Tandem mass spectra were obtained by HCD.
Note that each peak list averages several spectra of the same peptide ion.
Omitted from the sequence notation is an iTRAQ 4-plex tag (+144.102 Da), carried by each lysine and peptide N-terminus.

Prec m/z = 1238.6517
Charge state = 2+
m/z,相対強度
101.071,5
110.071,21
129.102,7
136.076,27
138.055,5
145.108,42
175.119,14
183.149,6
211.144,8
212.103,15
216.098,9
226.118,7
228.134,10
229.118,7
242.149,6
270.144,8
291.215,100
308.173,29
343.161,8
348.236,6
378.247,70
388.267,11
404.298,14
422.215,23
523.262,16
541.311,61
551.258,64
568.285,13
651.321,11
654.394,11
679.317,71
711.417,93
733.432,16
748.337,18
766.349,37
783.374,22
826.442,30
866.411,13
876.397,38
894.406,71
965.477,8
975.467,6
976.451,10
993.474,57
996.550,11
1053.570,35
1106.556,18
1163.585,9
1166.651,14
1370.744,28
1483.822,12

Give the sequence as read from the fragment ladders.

With a charge of 2+, the precursor at m/z 1238.6517 amounts to 2475.289 Da as a neutral molecule.

y ladder, read from the C-terminal end, beginning with water plus a proton (19.018):
y1 291.215: +272.197 = K(+144.10)
y2 378.247: +87.032 = S
y3 541.311: +163.064 = Y
y4 654.394: +113.083 = L/I
y5 711.417: +57.023 = G
y6 826.442: +115.025 = D
y8 996.550: +170.108 = possibly A + V, or G + L/I (order not shown)
y9 1053.570: +57.020 = G
y10 1166.651: +113.081 = L/I
y12 1370.744: +204.093 = possibly F + G (order not shown)
y13 1483.822: +113.078 = L/I
Remainder from the last y ion to MH+: 992.47 = residues left unassigned

b ions, from the N-terminus, starting at a proton (1.007):
b1 308.173: +307.166 = Y with the terminal +144.10
b2 422.215: +114.042 = N
b3 551.258: +129.043 = E
b4 679.317: +128.059 = Q
b5 766.349: +87.032 = S
b6 894.406: +128.057 = Q
b7 993.474: +99.068 = V
b8 1106.556: +113.082 = L/I
b9 1163.585: +57.029 = G

Across the two ladders, b 1163.585 to the complement of y 1166.651: 147.07 = F

Sequence with mass gaps: YNEQSQVLGFLG<170.108>DGLYSK. Each L may be isoleucine.

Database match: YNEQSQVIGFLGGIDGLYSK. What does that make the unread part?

170.108: GI, 170.106 by calculation
Total: 2475.289 Da calculated, 2475.289 Da from the precursor.

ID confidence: 99%
Labelled peaks: {"101.071": "imm. Q", "136.076": "imm. Y", "145.108": "whole tag", "216.098": "QS internal", "228.134": "QV internal", "229.118": "ID internal", "291.215": "y1", "308.173": "b1", "343.161": "GGID internal", "378.247": "y2", "422.215": "b2", "523.262": "a3", "541.311": "y3", "551.258": "b3", "651.321": "a4", "654.394": "y4", "679.317": "b4", "711.417": "y5", "748.337": "b5-H2O", "766.349": "b5", "826.442": "y6", "866.411": "a6", "876.397": "b6-H2O", "894.406": "b6", "965.477": "a7", "975.467": "b7-H2O", "976.451": "b7-NH3", "993.474": "b7", "996.550": "y8", "1053.570": "y9", "1106.556": "b8", "1163.585": "b9", "1166.651": "y10", "1370.744": "y12", "1483.822": "y13"}